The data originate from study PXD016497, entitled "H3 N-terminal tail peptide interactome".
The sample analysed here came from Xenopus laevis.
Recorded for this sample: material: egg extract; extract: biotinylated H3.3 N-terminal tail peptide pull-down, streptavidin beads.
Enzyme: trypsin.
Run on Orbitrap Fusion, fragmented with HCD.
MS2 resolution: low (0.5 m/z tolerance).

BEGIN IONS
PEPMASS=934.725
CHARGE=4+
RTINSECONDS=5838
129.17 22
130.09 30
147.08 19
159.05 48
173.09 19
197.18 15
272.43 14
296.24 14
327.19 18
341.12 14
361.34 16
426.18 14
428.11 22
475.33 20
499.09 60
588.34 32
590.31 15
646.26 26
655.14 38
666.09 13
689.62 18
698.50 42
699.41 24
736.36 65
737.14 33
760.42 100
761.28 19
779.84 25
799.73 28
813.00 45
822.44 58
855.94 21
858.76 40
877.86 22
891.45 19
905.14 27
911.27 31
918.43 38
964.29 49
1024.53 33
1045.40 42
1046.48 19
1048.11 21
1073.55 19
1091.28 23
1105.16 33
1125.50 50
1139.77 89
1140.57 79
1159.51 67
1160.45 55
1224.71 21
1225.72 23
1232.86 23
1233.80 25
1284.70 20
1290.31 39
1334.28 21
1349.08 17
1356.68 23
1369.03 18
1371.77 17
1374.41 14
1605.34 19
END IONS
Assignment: [Acetyl]-AVNVHSTSVTSDNLSRHDMLAWINESLQLNLTK
Est. probability: 0.98
Next best: -
Modifications: acetylation on the N-terminus; Intensity explained: 33%; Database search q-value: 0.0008; Observed mass: 3734.871 Da
Annotated peaks:
y_1-H2O: 129.17
y_1: 147.08
imm(W): 159.05
b_3: 327.19
y_3: 361.34
b_4: 426.18
y_4: 475.33
y_5: 588.34
b_18+++: 655.14
b_20+++: 736.36
b_16++: 855.94
y_9: 1045.40
y_9 M+1: 1046.48
b_11: 1125.50
b_21++: 1139.77
y_10: 1159.51
y_10 M+1: 1160.45
b_22++: 1232.86